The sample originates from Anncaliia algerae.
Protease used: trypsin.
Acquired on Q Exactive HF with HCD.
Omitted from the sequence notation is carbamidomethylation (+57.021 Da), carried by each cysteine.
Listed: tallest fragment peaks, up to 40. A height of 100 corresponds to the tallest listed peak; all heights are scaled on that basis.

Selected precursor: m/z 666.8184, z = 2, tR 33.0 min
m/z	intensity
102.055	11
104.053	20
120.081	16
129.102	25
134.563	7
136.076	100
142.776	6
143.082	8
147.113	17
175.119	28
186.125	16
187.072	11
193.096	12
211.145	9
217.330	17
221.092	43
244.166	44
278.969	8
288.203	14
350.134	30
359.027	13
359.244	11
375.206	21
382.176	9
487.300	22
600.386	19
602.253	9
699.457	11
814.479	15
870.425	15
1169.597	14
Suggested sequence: YGEINSFFMPK (confidence 99%)
Modifications: none
Explained intensity: 62%
Species: Anncaliia algerae
Neutral mass: 1331.622 Da
Order taken from the database: Y1-G2, N5-F8
Assignments:
ion	m/z
y1	147.113
y2	244.166
y3	375.206
y7	870.425
b2	221.092
b3	350.134
y1-18	129.102
a2	193.096
GE internal	187.072
SFF internal	382.176
imm E	102.055
imm M	104.053
imm F	120.081
imm Y	136.076